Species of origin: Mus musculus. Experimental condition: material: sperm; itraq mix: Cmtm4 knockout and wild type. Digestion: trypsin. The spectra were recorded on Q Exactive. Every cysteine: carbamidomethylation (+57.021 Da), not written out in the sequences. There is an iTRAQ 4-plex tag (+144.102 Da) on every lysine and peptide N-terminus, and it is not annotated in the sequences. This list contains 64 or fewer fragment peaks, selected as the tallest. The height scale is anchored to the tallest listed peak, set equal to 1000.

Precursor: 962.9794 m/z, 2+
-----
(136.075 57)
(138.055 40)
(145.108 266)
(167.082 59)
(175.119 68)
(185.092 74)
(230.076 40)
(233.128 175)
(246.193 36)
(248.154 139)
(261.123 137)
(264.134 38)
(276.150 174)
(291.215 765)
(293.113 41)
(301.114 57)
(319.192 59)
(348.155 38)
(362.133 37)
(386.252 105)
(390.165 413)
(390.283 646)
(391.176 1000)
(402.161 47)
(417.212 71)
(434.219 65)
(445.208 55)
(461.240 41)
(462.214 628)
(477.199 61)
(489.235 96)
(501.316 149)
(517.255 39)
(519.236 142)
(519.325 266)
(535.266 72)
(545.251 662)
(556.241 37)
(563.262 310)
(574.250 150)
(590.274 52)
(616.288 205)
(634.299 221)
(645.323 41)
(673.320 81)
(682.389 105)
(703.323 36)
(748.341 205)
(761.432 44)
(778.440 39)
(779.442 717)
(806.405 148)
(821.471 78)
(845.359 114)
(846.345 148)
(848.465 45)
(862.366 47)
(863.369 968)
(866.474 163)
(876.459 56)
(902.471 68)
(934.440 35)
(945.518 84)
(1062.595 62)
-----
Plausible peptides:
- MDATANDVPSPYEVK: 99%
PTMs: only the fixed ones; Cleavages seen: 13 of 14; Protein match: Protein disulfide-isomerase A3 (Pdia3, P27773); Neutral mass: 1923.944 Da
Assignments: 291.215 y(1) | 390.283 y(2) | 519.325 y(3) | 682.389 y(4) | 779.442 y(5) | 866.474 y(6) | 1062.595 y(8) | 276.150 b(1) | 391.176 b(2) | 462.214 b(3) | 563.262 b(4) | 634.299 b(5) | 748.341 b(6) | 863.369 b(7) | 501.316 y(3)-H2O | 761.432 y(5)-H2O | 848.465 y(6)-H2O | 945.518 y(7)-H2O | 545.251 b(4)-H2O | 616.288 b(5)-H2O | 845.359 b(7)-H2O | 846.345 b(7)-NH3 | 248.154 a(1) | 434.219 a(3) | 535.266 a(4) | 167.082 int PS-H2O | 185.092 int PS | 230.076 int ND | 233.128 int PY-CO | 261.123 int PY | 293.113 int YE | 301.114 int AND | 348.155 int SPY | 390.165 int PYE | 402.161 int TAND | 445.208 int PSPY | 477.199 int SPYE | 489.235 int PYEV | 574.250 int PSPYE | 673.320 int PSPYEV | 136.075 imm. Y | 145.108 whole tag